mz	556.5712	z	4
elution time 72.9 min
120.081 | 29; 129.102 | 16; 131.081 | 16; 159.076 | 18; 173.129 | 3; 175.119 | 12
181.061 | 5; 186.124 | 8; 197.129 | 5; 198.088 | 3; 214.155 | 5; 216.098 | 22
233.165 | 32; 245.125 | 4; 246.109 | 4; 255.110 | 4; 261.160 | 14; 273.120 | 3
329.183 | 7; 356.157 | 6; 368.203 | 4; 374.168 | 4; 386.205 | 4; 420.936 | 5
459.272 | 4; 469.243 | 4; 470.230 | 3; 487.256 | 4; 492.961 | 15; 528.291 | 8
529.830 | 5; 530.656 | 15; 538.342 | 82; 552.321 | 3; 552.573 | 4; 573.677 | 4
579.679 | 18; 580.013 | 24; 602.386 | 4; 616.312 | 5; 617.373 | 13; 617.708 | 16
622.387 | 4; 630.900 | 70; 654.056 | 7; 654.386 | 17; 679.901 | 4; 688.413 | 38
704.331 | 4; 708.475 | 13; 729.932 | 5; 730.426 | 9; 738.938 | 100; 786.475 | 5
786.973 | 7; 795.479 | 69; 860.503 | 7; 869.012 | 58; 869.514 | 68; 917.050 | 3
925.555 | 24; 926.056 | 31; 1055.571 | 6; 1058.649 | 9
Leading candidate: TGSQLFLTDGKPNRPPLLLR [firm]
Modifications: none
Precursor mass error: +1.0 ppm
Explained intensity: 91%
Cleavages seen: 12 of 19
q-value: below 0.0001
Organism: Pisum sativum
Measured neutral mass: 2222.256 Da
Assigned peaks: 120.081 [Imm-F], 131.081 [a2], 159.076 [b2], 175.119 [y1], 186.124 [internal-GK], 198.088 [internal-SQ-H2O], 216.098 [internal-SQ], 233.165 [internal-LF-CO], 246.109 [b3], 255.110 [internal-GSQ-H2O], 261.160 [internal-LF], 273.120 [internal-GSQ], 329.183 [internal-SQL], 356.157 [b4-H2O], 368.203 [internal-PNR], 374.168 [b4], 386.205 [internal-GSQL], 420.936 [y11^3+], 469.243 [b5-H2O], 470.230 [b5-NH3], 487.256 [b5], 492.961 [y13^3+], 529.830 [y9-NH3^2+], 530.656 [y14^3+], 538.342 [y9^2+], 552.321 [p-NH3^4+], 552.573 [p-NH3^4+ iso1], 579.679 [y15^3+], 580.013 [y15^3+ iso1], 602.386 [y10^2+], 616.312 [b6-H2O], 617.373 [y16^3+], 617.708 [y16^3+ iso1], 622.387 [y11-NH3^2+], 630.900 [y11^2+], 679.901 [y12-NH3^2+], 688.413 [y12^2+], 708.475 [y6], 729.932 [y13-H2O^2+], 730.426 [y13-NH3^2+], 738.938 [y13^2+], 786.475 [y14-H2O^2+], 786.973 [y14-NH3^2+], 795.479 [y14^2+], 860.503 [y15-NH3^2+], 869.012 [y15^2+], 869.514 [y15^2+ iso1], 917.050 [y16-NH3^2+], 925.555 [y16^2+], 926.056 [y16^2+ iso1], 1058.649 [y9-NH3]

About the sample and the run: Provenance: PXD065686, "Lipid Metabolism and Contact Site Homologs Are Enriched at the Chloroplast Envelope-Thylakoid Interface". Source species: Lathyrus oleraceus. Experimental condition: material: chloroplast membrane fraction; extract: sucrose gradient membrane fraction, in-gel tryptic digest. For digestion, trypsin was used. What were the spectra measured on? Orbitrap Eclipse.